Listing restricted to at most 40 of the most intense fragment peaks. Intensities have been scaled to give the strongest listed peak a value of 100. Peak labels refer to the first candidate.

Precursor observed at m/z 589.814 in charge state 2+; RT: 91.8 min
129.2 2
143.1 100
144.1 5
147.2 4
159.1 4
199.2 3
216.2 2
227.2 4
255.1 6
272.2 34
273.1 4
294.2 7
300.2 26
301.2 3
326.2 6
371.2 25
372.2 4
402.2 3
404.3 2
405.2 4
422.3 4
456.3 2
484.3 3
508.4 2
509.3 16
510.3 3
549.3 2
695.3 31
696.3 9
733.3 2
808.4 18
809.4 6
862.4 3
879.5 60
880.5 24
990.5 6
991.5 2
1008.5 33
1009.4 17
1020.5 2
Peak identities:
147.2	y1 +K
294.2	y2 +F
422.3	y3 +Q
509.3	y4 +S
255.1	y4 2+
695.3	y5 +W
808.4	y6 +I
879.5	y7 +A
1008.5	y8 +E
300.2	b2 +(cam)-IE
371.2	b3 +A
484.3	b4 +I
129.2	y1-H2O
404.3	y3-H2O
405.2	y3-NH3
862.4	y7-NH3
990.5	y8-H2O
143.1	a1
272.2	a2
456.3	a4
159.1	imm W
372.2	b3 isotope
510.3	y4 isotope
696.3	y5 isotope
809.4	y6 isotope
880.5	y7 isotope
1009.4	y8 isotope
Match: (cam)-IEAIWSQFK (80%)
Neutral mass: 1177.613 Da

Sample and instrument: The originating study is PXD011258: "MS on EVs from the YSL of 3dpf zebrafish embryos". Taxon: Danio rerio. Sample details: material: extracellular vesicles. For digestion, trypsin was used. Instrument: LTQ Orbitrap; fragmentation: HCD. Low-resolution MS/MS; allow 0.5 m/z on fragment masses.